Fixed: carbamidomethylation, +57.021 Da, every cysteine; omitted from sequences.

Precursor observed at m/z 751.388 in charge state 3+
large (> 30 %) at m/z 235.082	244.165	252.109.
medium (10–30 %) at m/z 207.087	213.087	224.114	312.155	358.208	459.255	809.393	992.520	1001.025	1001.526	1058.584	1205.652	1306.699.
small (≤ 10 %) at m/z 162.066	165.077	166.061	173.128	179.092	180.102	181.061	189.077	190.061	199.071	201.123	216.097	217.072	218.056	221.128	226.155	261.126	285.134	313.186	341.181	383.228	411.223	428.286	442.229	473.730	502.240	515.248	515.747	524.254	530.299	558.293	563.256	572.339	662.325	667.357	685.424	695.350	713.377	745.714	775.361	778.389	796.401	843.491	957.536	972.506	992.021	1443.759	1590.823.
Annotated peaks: 244.17 y2 | 358.21 y3 | 459.26 y4 | 572.34 y5 | 685.42 y6 | 843.49 y8 | 957.54 y9 | 1058.58 y10 | 1205.65 y11 | 1306.70 y12 | 1443.76 y13 | 1590.82 y14 | 1001.03 y18(2+) | 252.11 b2 | 563.26 b5 | 662.33 b6 | 809.39 b7 | 473.73 b8(2+) | 524.25 b9(2+) | 226.16 y2-H2O | 341.18 y3-NH3 | 442.23 y4-NH3 | 221.13 y4-H2O(2+) | 713.38 y13-H2O(2+) | 992.02 y18-H2O(2+) | 992.52 y18-NH3(2+) | 235.08 b2-NH3 | 515.25 b9-H2O(2+) | 775.36 b14-H2O(2+) | 224.11 a2 | 745.71 parent-NH3(3+) | 213.09 internal PD | 216.10 internal TN | 285.13 internal FH | 312.16 internal PDV | 411.22 internal PDVV | 558.29 internal PDVVF | 695.35 internal PDVVFH | 515.75 b9-H2O(2+)+i | 1001.53 y18(2+)+i
Candidate: NHPDVVFHTFTNGTLLTNPK [very high, 99%]
Theoretical neutral mass: 2251.1386 Da
Explained intensity: 82%
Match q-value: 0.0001
Neutral mass: 2251.142 Da

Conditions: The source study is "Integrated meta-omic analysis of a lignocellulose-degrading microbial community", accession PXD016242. Experimental condition: organism: SEM1b microbial consortium (Ruminiclostridium thermocellum, Coprothermobacter proteolyticus, Methanothermobacter thermautotrophicus and others); material: cells from culture; medium: spruce cellulose medium; time: 13 h. The enzyme used for digestion was trypsin. Recorded with HCD fragmentation (instrument: Q Exactive).